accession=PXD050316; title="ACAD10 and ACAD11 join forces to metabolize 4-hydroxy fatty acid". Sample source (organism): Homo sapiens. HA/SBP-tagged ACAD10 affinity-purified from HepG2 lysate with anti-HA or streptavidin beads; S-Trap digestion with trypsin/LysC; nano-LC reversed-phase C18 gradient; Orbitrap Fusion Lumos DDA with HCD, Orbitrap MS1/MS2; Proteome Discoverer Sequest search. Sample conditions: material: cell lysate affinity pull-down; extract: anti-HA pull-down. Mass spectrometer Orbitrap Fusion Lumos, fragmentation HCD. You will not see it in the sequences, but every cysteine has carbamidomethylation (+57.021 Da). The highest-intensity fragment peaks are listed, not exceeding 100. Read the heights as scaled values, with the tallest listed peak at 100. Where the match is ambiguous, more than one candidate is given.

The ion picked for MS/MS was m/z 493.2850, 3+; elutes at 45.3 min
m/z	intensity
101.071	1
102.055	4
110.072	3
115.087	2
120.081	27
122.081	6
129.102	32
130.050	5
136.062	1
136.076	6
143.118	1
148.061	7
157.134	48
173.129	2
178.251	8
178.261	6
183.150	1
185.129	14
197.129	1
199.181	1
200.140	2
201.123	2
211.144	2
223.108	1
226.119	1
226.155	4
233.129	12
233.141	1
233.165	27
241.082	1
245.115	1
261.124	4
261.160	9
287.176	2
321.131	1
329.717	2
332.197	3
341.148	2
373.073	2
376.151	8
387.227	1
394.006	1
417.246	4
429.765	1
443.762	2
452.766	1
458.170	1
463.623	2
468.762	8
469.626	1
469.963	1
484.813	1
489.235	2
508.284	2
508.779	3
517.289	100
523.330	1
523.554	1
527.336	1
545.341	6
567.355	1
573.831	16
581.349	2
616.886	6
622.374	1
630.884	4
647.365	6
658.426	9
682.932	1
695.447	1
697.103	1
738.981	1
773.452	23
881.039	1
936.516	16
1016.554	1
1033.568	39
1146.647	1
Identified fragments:
- y1 +E, 148.06
- y3 +RL, 417.25
- y4 +K, 545.34
- y5 +L, 658.43
- y5(2+), 329.72
- y6 +D, 773.45
- y6(2+), 387.23
- y7 +Y, 936.52
- y7(2+), 468.76
- y8 +P, 1033.57
- y8(2+), 517.29
- y9 +L, 1146.65
- y9(2+), 573.83
- y10(2+) +F, 647.37
- b2 +AL, 185.13
- b3 +F, 332.20
- y1-H2O, 130.05
- y8-H2O(2+), 508.28
- y8-NH3(2+), 508.78
- a2, 157.13
- int(LP-CO), 183.15
- int(LP), 211.14
- int(PY-CO), 233.13
- int(LF-CO), 233.17
- int(PY), 261.12
- int(LF), 261.16
- int(PYD), 376.15
- int(LPYD), 489.24
- immonium E, 102.06
- immonium F, 120.08
- immonium Y, 136.08
Hits:
1. ALFLPYDLKRLE (confidence 99%)
Modifications: none | Monoisotopic mass: 1476.8341 Da | Precursor mass error: -0.6 ppm | Matched intensity: 77% | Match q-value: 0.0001 | Organism: Homo sapiens | Neutral mass: 1476.833 Da | Order taken from the database: A1-L2, R10-L11